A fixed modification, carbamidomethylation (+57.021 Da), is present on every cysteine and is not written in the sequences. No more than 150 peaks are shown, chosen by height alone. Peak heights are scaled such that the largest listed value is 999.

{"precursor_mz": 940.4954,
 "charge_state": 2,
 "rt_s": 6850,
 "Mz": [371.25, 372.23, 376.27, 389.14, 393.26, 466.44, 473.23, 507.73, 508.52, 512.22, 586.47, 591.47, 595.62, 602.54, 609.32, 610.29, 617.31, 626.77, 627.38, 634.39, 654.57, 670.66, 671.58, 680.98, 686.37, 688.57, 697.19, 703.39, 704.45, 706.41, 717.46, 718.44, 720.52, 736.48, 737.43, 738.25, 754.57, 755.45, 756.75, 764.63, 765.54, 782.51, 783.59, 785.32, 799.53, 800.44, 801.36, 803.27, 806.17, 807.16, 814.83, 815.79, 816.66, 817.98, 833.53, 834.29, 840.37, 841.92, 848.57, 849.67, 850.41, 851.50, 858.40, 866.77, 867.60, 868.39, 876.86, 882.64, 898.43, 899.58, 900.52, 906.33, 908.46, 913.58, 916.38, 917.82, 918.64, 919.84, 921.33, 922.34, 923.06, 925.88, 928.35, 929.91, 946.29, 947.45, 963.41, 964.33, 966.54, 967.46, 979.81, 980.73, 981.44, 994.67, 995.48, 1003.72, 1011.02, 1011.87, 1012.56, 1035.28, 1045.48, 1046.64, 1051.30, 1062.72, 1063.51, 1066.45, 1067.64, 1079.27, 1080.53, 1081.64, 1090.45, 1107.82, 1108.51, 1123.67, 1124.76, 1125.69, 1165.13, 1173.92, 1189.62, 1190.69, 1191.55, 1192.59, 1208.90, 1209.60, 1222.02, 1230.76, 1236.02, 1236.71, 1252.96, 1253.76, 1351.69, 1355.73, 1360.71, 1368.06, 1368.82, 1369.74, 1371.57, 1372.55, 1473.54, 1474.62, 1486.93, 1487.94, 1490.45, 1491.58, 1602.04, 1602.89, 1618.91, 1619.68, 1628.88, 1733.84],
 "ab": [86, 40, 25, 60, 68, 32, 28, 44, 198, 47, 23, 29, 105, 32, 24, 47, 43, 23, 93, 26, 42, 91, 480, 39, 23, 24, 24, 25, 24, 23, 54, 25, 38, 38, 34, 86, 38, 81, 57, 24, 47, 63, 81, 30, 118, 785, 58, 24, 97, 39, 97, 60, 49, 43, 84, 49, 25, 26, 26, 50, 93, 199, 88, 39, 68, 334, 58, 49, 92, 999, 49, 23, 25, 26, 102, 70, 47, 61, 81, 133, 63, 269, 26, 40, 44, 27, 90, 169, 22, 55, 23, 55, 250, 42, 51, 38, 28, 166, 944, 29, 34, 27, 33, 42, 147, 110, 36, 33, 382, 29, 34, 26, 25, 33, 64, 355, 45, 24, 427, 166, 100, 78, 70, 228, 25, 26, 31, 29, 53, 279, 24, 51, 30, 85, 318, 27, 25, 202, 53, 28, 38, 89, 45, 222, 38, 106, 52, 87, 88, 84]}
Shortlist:
1. LEGEKNEVIISKFMDK (leaning)
2. LEGEKNVEIISKFMDK (doubtful)
Two adjacent residues could be the other way round.
Assigned peaks (top candidate): 393.26: y3 | 755.45: y6 | 868.39: y7 | 981.44: y8 | 1080.53: y9 | 1209.60: y10 | 671.58: b6 | 800.44: b7 | 899.58: b8 | 1012.56: b9 | 1125.69: b10 | 1487.94: b13 | 1618.91: b14 | 1733.84: b15 | 738.25: y6-NH3 | 850.41: y7-H2O | 851.50: y7-NH3 | 1062.72: y9-H2O | 995.48: b9-NH3 | 801.36: b7 M+1 | 900.52: b8 M+1 | 1081.64: y9 M+1

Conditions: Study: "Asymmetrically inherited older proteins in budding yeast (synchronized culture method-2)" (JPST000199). The specimen is from Saccharomyces cerevisiae. Experimental condition: run type: fraction series; material: daughter cells; time: one synchronized cell cycle from virgin G1 cells; fraction: 2. enzyme=trypsin. For these measurements the instrument was LTQ Orbitrap. Fragment tolerance: 0.5 m/z.